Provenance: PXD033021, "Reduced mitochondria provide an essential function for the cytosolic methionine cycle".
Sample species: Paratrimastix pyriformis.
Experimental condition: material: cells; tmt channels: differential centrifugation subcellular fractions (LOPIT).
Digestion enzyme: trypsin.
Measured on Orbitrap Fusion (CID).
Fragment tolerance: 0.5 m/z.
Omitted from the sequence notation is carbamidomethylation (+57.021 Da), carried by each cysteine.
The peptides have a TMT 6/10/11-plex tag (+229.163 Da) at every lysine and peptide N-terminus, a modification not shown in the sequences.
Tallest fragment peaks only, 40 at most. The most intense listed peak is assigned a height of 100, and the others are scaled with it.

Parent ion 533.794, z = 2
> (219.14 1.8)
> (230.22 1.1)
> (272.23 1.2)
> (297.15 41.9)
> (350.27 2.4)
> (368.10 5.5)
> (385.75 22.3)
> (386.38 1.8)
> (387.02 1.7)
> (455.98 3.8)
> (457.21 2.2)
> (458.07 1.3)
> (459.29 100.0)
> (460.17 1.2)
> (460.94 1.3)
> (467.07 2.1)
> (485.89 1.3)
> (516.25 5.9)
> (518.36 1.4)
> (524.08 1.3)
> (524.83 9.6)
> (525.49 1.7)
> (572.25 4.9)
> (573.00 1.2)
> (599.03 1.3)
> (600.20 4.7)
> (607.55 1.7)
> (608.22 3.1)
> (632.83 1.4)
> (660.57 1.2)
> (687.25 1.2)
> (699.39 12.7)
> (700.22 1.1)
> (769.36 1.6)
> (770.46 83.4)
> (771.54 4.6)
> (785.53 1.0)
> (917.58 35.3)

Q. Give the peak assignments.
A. y2 (297.15), y3 (368.10), y4 (467.07), b3 (600.20), b4 (699.39), b5 (770.46), b6 (917.58), a3 (572.25), p-H2O++ (524.83), b4 isotope (700.22), b5 isotope (771.54)

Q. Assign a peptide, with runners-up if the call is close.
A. LEQVAFM
Probability: 95%

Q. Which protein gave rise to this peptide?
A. L-type lectin-like domain-containing protein (PAPYR_3401, A0ABQ8URN2), residues 336 to 342.

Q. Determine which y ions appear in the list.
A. y2, y3 and y4.